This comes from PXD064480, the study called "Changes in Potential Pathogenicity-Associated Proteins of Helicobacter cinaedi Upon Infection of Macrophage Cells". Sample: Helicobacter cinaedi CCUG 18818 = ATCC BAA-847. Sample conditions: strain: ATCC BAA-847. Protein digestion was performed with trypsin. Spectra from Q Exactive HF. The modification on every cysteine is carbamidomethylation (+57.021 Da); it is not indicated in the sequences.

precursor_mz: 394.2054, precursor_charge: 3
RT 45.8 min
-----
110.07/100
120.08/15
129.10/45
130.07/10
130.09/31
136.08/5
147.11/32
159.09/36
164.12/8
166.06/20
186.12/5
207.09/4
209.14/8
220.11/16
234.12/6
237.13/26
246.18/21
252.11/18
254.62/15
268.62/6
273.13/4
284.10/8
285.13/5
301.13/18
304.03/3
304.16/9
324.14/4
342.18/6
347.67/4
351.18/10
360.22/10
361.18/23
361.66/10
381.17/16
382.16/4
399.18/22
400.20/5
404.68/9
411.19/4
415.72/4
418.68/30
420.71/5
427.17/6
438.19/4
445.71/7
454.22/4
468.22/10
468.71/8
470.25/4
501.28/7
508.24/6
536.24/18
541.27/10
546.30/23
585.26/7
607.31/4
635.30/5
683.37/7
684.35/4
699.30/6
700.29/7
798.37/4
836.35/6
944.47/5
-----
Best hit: VHNFHWNVK (99%)
Calculated mass: 1179.5938 Da
Share of listed intensity explained: 67%
Cleavages seen: 8 of 8
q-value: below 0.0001
From protein: Ferritin-like protein (napA, A0AAI8MLH8)
Protein positions: 22-30
Fragment annotation:
  147.11 y1
  246.18 y2
  360.22 y3
  546.30 y4
  342.18 y5^2
  415.72 y6^2
  944.47 y7
  541.27 y8^2
  361.18 y8^3
  237.13 b2
  351.18 b3
  635.30 b5
  411.19 b6^2
  468.22 b7^2
  129.10 y1-H2O
  130.09 y1-NH3
  209.14 a2
  607.31 a5
  252.11 HN internal
  273.13 WN-CO internal
  285.13 FH internal
  301.13 WN internal
  324.14 HW internal
  399.18 HNF internal
  400.20 WNV internal
  438.19 HWN internal
  536.24 HNFH internal
  585.26 NFHW internal
  110.07 imm. H
  120.08 imm. F
  159.09 imm. W